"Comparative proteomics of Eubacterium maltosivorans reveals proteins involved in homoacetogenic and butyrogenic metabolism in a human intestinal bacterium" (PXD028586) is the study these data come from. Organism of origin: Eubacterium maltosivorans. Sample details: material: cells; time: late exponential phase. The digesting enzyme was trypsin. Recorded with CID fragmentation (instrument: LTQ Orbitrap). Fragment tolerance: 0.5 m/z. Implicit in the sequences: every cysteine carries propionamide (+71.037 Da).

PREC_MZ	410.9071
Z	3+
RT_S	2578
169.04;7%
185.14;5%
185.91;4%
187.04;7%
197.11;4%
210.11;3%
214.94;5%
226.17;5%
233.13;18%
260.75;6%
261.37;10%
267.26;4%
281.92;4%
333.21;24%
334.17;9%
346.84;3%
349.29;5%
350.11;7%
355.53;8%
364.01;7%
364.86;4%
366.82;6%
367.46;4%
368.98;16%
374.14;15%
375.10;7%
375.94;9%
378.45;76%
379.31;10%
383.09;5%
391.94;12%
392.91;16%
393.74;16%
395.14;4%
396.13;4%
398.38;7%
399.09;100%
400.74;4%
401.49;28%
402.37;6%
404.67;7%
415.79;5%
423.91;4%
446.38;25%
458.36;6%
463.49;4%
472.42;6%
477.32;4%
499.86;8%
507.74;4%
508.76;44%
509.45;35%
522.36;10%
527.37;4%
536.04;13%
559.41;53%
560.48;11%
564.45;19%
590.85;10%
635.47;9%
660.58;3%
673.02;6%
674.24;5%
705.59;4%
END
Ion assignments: y3 +AKR at 374.14, y9++ at 508.76, y10++ +T at 559.41, y7-H2O++ at 392.91
Peptide candidates: {"LTTLEEVAAKR": "99%"}
Mods: none | Mass error: +1.2 ppm | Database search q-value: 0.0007 | Protein: Small ribosomal subunit protein uS5 (rpsE, A0A4P9CAI4) | Location: 149-159 | Protein's organism: Eubacterium maltosivorans